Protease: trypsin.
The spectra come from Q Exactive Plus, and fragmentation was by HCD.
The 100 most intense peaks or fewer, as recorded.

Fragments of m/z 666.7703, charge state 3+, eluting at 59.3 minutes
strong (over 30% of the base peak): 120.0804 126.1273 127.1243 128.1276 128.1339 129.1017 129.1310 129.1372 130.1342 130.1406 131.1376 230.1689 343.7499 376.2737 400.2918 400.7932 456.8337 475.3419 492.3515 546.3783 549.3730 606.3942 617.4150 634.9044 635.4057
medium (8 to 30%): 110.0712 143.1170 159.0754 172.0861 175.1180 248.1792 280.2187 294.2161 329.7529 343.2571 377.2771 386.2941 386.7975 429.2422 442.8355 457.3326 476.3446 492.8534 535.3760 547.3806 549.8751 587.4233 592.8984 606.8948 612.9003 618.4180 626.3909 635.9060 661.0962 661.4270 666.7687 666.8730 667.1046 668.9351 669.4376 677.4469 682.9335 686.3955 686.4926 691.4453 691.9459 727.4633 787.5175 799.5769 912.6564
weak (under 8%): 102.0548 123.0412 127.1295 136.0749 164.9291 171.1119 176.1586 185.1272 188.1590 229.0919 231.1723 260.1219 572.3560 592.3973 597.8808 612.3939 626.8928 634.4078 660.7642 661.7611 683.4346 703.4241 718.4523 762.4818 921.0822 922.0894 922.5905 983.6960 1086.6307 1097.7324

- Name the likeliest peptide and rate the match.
  (+229.16)-K(+229.16)VLIANNGIAAVK(+229.16)
Conf.: confident, 99%

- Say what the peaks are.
  617.42 y4, 634.90 b8²⁺, 400.29 b3²⁺, 128.13 tag reporter, 376.27 y1, 230.17 tag ion, 129.13 tag reporter, 127.12 tag reporter, 128.13 tag reporter, 126.13 tag reporter, 456.83 b4²⁺, 130.13 tag reporter, 635.41 b8²⁺ M+1, 546.38 y3, 131.14 tag reporter, 129.14 tag reporter, 475.34 y2, 130.14 tag reporter, 549.37 b6²⁺, 606.39 b7²⁺, 492.35 b5²⁺, 400.79 b3²⁺ M+1, 343.75 b2²⁺, 618.42 y4 M+1, 606.89 b7²⁺ M+1, 667.10 p³⁺ M+1, 661.43 p-NH3³⁺ M+1, 457.33 y2-H2O, 661.10 p-NH3³⁺, 666.77 p³⁺, 549.88 b6²⁺ M+1, 492.85 b5²⁺ M+1, 799.58 b3, 635.91 b8²⁺ M+2, 912.66 b4, 294.22 b1²⁺, 691.45 b9²⁺, 143.12 int GI-CO, 682.93 b9-NH3²⁺, 547.38 y3 M+1, 691.95 b9²⁺ M+1, 787.52 y6, 587.42 b1, 686.49 b2, 626.39 b8-NH3²⁺, 476.34 y2 M+1, 377.28 y1 M+1, 231.17 tag ion M+1, 1086.63 y9, 661.76 p-NH3³⁺ M+2, 983.70 b5, 229.09 int NN, 1097.73 b6, 683.43 b9-NH3²⁺ M+1, 762.48 b11²⁺, 597.88 b7-NH3²⁺, 127.13 tag reporter, 171.11 int GI, 626.89 b8-NH3²⁺ M+1, 718.45 b10-NH3²⁺, 185.13 int IA

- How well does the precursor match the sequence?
  Computed m/z 666.7729, giving -3.9 ppm error.